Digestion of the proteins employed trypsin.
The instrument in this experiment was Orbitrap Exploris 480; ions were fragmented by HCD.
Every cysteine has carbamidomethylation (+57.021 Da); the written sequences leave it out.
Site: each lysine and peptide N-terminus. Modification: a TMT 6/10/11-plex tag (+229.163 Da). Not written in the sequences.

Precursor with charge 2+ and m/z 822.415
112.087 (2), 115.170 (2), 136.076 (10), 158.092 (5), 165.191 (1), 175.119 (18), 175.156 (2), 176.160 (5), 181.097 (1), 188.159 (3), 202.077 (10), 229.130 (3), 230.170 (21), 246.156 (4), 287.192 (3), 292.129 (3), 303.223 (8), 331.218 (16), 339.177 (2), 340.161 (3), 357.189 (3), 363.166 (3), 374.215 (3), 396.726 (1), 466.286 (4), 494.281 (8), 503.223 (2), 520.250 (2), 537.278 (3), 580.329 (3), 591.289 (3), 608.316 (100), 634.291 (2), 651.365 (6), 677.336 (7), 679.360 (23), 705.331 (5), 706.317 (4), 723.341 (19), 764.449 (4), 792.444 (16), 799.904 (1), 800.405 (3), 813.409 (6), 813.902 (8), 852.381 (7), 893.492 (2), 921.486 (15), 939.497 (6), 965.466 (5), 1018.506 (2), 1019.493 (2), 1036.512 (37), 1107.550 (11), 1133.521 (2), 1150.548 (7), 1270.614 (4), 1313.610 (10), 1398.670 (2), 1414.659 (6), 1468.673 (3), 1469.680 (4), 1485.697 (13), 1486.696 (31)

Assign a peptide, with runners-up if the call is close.
TYNAIEN[Deamidated]AYQAR
Certainty: 95%

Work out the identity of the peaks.
b7 1036.512 | b4 679.360 | tag ion 230.170 | y6 723.341 | y1 175.119 | b5 792.444 | b1 331.218 | b6 921.486 | b8 1107.550 | immonium Y 136.076 | y11 1313.610 | precursor-NH3^2+ 813.902 | b2 494.281 | a1 303.223 | y10 1150.548 | y7 852.381 | a4 651.365 | precursor-H2O^2+ 813.409 | y8 965.466 | y1-NH3 158.092 | b9 1270.614 | a5 764.449 | y6-NH3 706.317 | y2 246.156 | a2 466.286 | int(AYQ) 363.166 | y4 537.278 | y3-NH3 357.189 | a3 580.329 | int(YQ) 292.129 | y2-NH3 229.130 | y3 374.215 | b10 1398.670 | b7-NH3 1019.493 | y10-NH3 1133.521 | y4-NH3 520.250 | a6 893.492 | immonium R-NH3 112.087 | b7-H2O 1018.506